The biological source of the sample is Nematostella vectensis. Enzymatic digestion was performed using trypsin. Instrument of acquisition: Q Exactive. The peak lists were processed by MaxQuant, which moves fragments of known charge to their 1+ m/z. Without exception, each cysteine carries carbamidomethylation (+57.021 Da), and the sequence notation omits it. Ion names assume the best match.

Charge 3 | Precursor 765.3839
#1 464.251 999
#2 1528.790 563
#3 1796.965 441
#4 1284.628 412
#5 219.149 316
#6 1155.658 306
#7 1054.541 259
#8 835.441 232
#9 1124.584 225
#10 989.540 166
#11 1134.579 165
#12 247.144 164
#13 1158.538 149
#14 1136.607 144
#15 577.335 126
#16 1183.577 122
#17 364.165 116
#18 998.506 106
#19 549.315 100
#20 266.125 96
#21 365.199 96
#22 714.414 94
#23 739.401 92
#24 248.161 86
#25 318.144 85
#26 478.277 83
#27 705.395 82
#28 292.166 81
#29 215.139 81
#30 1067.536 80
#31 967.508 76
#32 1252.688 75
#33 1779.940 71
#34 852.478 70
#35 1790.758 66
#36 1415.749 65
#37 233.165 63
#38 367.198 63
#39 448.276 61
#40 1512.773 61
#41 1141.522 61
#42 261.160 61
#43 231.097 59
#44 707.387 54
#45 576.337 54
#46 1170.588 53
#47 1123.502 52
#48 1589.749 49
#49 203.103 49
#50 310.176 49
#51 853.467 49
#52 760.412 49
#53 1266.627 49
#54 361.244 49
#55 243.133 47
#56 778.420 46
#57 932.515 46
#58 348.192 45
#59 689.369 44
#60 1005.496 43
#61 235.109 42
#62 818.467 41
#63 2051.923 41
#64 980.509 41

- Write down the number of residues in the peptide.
  It contains 22 residues.

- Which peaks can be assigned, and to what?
  464.251 -> y4, 835.441 -> b10, 989.540 -> y9, 1158.538 -> b12, 1136.607 -> y10, 577.335 -> y5, 998.506 -> b11, 549.315 -> b6, 266.125 -> b3, 318.144 -> int(PGY), 478.277 -> b5, 705.395 -> y6, 292.166 -> y2-H2O, 367.198 -> y3, 707.387 -> b8, 1589.749 -> b16, 310.176 -> y2, 760.412 -> b9-H2O, 778.420 -> b9, 932.515 -> y8, 689.369 -> b8-H2O

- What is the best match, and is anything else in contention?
  1) GAHVIAGTAGYCFGNLQIPGYK: 0.99

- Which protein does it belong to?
  Phosphoribosylformylglycinamidine synthase (NEMVEDRAFT_v1g79992, A7RFF5), residues 358 to 379.